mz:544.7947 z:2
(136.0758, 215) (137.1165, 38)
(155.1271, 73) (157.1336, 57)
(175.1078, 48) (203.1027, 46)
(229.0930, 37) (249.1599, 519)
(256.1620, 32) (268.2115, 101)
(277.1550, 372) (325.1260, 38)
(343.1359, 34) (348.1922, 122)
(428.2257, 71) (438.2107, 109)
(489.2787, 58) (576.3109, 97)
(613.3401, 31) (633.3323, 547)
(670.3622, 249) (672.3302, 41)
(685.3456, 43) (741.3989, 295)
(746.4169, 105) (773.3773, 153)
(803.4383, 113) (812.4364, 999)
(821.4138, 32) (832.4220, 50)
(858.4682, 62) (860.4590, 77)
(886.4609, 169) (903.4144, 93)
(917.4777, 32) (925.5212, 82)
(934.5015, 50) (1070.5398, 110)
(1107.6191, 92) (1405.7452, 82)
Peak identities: Y immonium = 136.0758 | y_1-H2O = 137.1165 | y_1 = 155.1271 | a_2 = 249.1599 | b_2 = 277.1550 | b_3 = 348.1922 | y_6 = 613.3401 | y_7 = 670.3622 | y_8 = 741.3989 | y_9 = 812.4364 | y_10 = 925.5212
Putative peptide: YLAAGSSNAVK[Label:13C(6)15N(2)] - confident, 99%
Modifications: a heavy SILAC label on K11
Chemical formula: C41[13C]6H77N11[15N]2O16
Monoisotopic mass: 1087.5753 Da
Explained intensity: 54%
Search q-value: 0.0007
Protein: Rab-like protein 3 (RABL3, Q5HYI8)
Location: 185-195
Order not shown by the fragments: S6-V10

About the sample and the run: Sample from Homo sapiens. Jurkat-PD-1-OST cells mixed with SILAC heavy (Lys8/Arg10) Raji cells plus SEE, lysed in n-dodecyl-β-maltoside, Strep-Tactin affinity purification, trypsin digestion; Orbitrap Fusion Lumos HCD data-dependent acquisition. Conditions of this sample: strain: Jurkat T cells with heavy-labelled Raji B cells; material: PD-1-OST affinity-purified complexes from cell lysate; extract: Strep-Tactin affinity purification. Digested with trypsin. Recorded on Orbitrap Fusion Lumos. Fragments with a clear isotope pattern were recalculated as singly charged ions.